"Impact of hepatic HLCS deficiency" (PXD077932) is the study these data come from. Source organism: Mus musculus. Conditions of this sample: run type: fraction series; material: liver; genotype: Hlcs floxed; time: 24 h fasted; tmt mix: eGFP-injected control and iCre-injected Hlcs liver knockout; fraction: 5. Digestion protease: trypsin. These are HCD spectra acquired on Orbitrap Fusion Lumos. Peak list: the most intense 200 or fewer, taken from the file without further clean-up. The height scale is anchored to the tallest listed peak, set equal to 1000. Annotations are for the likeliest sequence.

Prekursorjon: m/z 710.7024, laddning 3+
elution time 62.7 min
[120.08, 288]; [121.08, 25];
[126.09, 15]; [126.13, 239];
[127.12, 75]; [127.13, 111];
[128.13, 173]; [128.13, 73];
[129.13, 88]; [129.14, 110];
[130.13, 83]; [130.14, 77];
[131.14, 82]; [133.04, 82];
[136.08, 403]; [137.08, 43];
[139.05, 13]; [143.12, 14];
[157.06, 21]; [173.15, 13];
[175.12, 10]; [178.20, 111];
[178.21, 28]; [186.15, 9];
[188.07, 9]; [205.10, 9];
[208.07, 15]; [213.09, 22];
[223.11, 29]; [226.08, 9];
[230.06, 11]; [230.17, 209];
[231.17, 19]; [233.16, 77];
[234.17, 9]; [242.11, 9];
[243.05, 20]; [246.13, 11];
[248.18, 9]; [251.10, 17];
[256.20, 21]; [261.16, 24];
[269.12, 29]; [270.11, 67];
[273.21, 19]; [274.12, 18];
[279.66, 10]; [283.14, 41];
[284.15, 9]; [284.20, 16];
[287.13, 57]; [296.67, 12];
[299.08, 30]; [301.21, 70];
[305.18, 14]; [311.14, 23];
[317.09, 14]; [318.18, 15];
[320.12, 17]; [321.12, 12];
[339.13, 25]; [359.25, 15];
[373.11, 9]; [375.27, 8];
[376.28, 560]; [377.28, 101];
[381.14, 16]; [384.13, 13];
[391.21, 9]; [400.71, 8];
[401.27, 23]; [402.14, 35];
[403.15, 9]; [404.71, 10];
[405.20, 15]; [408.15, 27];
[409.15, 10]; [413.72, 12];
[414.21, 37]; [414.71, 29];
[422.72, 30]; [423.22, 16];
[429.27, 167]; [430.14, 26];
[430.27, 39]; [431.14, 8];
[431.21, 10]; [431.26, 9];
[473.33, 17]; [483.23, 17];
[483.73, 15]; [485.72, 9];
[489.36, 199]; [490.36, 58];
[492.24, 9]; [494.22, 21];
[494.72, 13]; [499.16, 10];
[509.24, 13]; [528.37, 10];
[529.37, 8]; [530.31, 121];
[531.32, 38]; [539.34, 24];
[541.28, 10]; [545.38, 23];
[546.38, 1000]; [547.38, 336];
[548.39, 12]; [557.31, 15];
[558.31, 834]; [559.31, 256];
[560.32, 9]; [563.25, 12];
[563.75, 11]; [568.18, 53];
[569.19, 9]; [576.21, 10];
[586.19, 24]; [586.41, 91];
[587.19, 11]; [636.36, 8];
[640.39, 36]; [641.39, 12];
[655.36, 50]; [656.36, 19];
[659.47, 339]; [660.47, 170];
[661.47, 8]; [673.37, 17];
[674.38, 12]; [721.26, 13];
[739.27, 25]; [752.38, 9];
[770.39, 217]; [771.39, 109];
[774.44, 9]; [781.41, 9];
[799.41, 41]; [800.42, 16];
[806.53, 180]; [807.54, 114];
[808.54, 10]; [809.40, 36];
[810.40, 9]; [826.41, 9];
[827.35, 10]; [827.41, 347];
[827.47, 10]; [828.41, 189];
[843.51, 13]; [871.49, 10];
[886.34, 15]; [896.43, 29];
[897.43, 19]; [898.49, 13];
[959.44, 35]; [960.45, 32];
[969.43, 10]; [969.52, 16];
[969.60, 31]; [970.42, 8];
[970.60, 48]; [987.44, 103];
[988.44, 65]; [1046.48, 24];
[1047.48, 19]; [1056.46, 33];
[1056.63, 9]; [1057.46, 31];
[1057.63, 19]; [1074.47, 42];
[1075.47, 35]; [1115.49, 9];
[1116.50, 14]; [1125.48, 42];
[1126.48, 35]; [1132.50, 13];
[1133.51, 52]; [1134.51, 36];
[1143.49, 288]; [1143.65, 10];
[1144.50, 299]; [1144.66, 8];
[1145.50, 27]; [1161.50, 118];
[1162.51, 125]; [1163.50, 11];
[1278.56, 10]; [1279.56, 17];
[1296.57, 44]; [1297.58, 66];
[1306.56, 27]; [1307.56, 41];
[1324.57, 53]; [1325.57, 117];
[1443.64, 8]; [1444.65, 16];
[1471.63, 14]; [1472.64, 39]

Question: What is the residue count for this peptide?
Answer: 15 amino acid residues.

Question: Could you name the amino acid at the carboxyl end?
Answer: That is lysine (K).

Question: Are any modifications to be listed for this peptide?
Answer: Yes, it carries a TMT 6/10/11-plex tag on the N-terminus, deamidation on N5, carbamidomethylation on C7 and a TMT 6/10/11-plex tag on K15.

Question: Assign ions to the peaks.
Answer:
ion	m/z
immonium F	120.08
immonium F isotope	121.08
reporter	126.13
reporter	127.12
reporter	127.13
reporter	128.13
reporter	128.13
reporter	129.13
reporter	129.14
reporter	130.13
reporter	130.14
reporter	131.14
immonium C(cam)	133.04
immonium Y	136.08
immonium Y isotope	137.08
internal PN[+0.9840]	213.09
internal SY-CO	223.11
intact tag	230.17
intact tag isotope	231.17
internal FL-CO	233.16
internal FL-CO isotope	234.17
internal SY	251.10
internal FL	261.16
internal PN[+0.9840]G	270.11
a1	273.21
internal YF-CO	283.14
internal YF-CO isotope	284.15
internal LGI	284.20
b1	301.21
internal YF	311.14
internal FLG	318.18
y1-NH3	359.25
y1	376.28
y1 isotope	377.28
a2	401.27
b2	429.27
internal PN[+0.9840]GC[+57.0215]	430.14
b2 isotope	430.27
internal PN[+0.9840]GC[+57.0215] isotope	431.14
internal FLGI	431.26
y2	489.36
y2 isotope	490.36
y3-H2O	528.37
a3	530.31
a3 isotope	531.32
b3-NH3	541.28
y3	546.38
y3 isotope	547.38
y3 2nd isotope	548.39
b3	558.31
b3 isotope	559.31
b3 2nd isotope	560.32
b4	655.36
b4 isotope	656.36
y4	659.47
y4 isotope	660.47
y4 2nd isotope	661.47
b5-H2O	752.38
b5	770.39
b5 isotope	771.39
a6	799.41
a6 isotope	800.42
y5	806.53
y5 isotope	807.54
y5 2nd isotope	808.54
b6-H2O	809.40
b6-H2O isotope	810.40
b6	827.41
b6 isotope	828.41
a7	959.44
a7 isotope	960.45
b7-H2O	969.43
y6	969.60
b7	987.44
b7 isotope	988.44
a8	1046.48
a8 isotope	1047.48
b8-H2O	1056.46
y7	1056.63
b8-H2O isotope	1057.46
b8	1074.47
b8 isotope	1075.47
a9	1133.51
a9 isotope	1134.51
b9-H2O	1143.49
y8	1143.65
b9-H2O isotope	1144.50
y8 isotope	1144.66
b9-H2O 2nd isotope	1145.50
b9	1161.50
b9 isotope	1162.51
b9 2nd isotope	1163.50
a10	1296.57
a10 isotope	1297.58
b10-H2O	1306.56
b10-H2O isotope	1307.56
b10	1324.57
a11	1443.64
b11	1471.63

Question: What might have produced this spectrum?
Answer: [+229.1629]-AQEPN[+0.9840]GC[+57.0215]SSYFLGIK[+229.1629] [0.99]

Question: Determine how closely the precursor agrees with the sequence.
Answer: Against the calculated m/z of 710.7029, the error is -0.7 ppm.

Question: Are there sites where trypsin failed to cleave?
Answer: No missed cleavages.